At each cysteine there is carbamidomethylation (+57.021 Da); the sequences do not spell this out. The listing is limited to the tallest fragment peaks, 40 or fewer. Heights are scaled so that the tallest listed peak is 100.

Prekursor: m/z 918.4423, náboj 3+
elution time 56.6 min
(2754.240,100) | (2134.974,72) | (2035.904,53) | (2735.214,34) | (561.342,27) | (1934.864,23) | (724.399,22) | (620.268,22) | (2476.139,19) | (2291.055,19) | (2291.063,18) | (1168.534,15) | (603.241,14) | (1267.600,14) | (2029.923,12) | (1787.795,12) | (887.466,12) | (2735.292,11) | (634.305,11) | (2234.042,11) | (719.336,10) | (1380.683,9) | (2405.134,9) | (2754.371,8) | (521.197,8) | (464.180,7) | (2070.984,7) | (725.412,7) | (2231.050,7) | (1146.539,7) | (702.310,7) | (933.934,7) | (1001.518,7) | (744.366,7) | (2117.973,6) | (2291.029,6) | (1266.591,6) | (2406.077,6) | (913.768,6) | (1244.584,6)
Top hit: LSYFNNGSGVEVLEENNYYPFGLK
Est. probability: 0.90
Mods: none | Chemical formula: C127H181N29O40 | Precursor mass error: +1.1 ppm | Observed mass: 2752.305 Da
Annotation:
y(5) 561.342
y(6) 724.399
y(7) 887.466
y(8) 1001.518
b(11) 1168.534
y(10) 1244.584
b(12) 1267.600
b(13) 1380.683
b(18) 2029.923
b(22)-H2O 2476.139
Probably co-isolated: YDANGVVTFDTQDTGFVHSSYGM[Oxidation]VK [z=3] - b(4) 464.180, b(5) 521.197, b(6) 620.268, b(7) 719.336, y(16) 1787.795, y(17) 1934.864, y(18) 2035.904, y(19) 2134.974, y(20) 2234.042, y(21) 2291.063

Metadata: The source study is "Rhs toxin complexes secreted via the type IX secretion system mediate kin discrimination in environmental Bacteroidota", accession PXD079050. Sample: Chryseobacterium nematophagum. Overnight culture supernatants were filtered and proteins precipitated with TCA, then digested with trypsin by FASP. Peptides were run by nanoLC on a C18 Aurora column coupled to a timsTOF HT in DDA-PASEF mode. Proteins were cut into peptides with trypsin. Run on timsTOF HT.